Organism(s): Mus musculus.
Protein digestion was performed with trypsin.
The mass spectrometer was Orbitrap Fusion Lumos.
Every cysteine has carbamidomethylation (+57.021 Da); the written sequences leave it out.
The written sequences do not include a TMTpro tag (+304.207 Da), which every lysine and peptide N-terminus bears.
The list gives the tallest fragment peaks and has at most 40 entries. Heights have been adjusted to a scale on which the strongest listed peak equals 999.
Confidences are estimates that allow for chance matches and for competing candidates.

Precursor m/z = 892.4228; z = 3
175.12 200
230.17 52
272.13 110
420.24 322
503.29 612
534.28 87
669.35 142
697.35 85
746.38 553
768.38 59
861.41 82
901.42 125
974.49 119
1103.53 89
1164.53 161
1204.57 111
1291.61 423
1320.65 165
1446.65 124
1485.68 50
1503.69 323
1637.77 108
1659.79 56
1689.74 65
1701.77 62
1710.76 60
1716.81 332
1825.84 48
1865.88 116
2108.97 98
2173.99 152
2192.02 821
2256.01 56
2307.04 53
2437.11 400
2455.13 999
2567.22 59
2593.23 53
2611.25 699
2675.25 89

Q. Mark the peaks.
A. 175.12 is y1; 503.29 is y4; 746.38 is y6; 861.41 is y7; 974.49 is y8; 1103.53 is y9; 1204.57 is y10; 1291.61 is y11; 1503.69 is y13; 1659.79 is y14; 2256.01 is y19; 420.24 is b1; 534.28 is b2; 697.35 is b3; 768.38 is b4; 1701.77 is b12; 272.13 is y2-17; 1485.68 is y13-18; 2192.02 is y19-64; 1320.65 is b9-64; 1637.77 is b12-64; 1865.88 is b14-64; 2108.97 is b16-64; 669.35 is a3; 2675.25 is parent

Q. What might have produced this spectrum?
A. N(deam)NYATM(ox)RPDSTEIDQDTINR
ID confidence: fairly confident, 95%
Alternative assignments: none

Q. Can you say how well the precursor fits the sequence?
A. The error is 0.0 ppm relative to the theoretical m/z of 892.4228.